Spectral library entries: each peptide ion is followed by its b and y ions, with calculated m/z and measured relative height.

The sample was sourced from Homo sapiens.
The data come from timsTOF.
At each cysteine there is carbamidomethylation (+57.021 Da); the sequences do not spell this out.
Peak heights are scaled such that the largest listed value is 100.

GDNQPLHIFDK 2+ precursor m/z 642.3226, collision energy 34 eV
m/z=287.099, rel_int=35.0, id=b3
m/z=409.208, rel_int=23.9, id=y3
m/z=415.157, rel_int=46.0, id=b4
m/z=522.292, rel_int=100.0, id=y4
m/z=659.351, rel_int=46.0, id=y5
m/z=762.353, rel_int=19.6, id=b7
m/z=772.435, rel_int=65.6, id=y6
m/z=869.488, rel_int=85.3, id=y7
m/z=875.437, rel_int=28.8, id=b8
m/z=997.547, rel_int=46.0, id=y8
m/z=1022.505, rel_int=30.7, id=b9
m/z=1111.589, rel_int=17.2, id=y9
m/z=1137.532, rel_int=14.1, id=b10

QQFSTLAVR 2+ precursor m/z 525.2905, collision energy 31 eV
m/z=274.187, rel_int=39.8, id=y2
m/z=345.224, rel_int=61.2, id=y3
m/z=404.193, rel_int=16.3, id=b3
m/z=458.309, rel_int=22.4, id=y4
m/z=559.356, rel_int=36.7, id=y5
m/z=646.388, rel_int=100.0, id=y6
m/z=793.457, rel_int=33.2, id=y7
m/z=875.462, rel_int=23.0, id=b8

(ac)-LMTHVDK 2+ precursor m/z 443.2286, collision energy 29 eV
m/z=262.140, rel_int=45.9, id=y2
m/z=361.208, rel_int=91.7, id=y3
m/z=498.267, rel_int=100.0, id=y4
m/z=525.249, rel_int=69.7, id=b4
m/z=624.317, rel_int=68.8, id=b5
m/z=730.355, rel_int=61.5, id=y6
m/z=739.344, rel_int=44.0, id=b6

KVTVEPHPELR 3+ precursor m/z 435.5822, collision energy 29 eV
m/z=288.203, rel_int=35.1, id=y2
m/z=326.182, rel_int=33.1, id=y5++
m/z=374.709, rel_int=43.4, id=y6++
m/z=417.246, rel_int=37.8, id=y3
m/z=428.287, rel_int=8.0, id=b4
m/z=439.230, rel_int=52.6, id=y7++
m/z=509.272, rel_int=23.5, id=b9++
m/z=514.298, rel_int=100.0, id=y4
m/z=539.288, rel_int=37.1, id=y9++
m/z=557.329, rel_int=11.6, id=b5
m/z=651.357, rel_int=27.9, id=y5
m/z=748.410, rel_int=51.4, id=y6
m/z=791.441, rel_int=31.5, id=b7
m/z=877.453, rel_int=49.0, id=y7

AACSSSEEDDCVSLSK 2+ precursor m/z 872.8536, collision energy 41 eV
m/z=303.112, rel_int=100.0, id=b3
m/z=347.229, rel_int=56.7, id=y3
m/z=390.144, rel_int=23.6, id=b4
m/z=434.261, rel_int=50.3, id=y4
m/z=533.329, rel_int=37.6, id=y5
m/z=564.208, rel_int=59.9, id=b6
m/z=808.387, rel_int=19.8, id=y7
m/z=923.414, rel_int=29.9, id=y8
m/z=1052.456, rel_int=38.2, id=y9
m/z=1181.499, rel_int=5.7, id=y10
m/z=1212.378, rel_int=36.3, id=b11
m/z=1355.563, rel_int=25.5, id=y12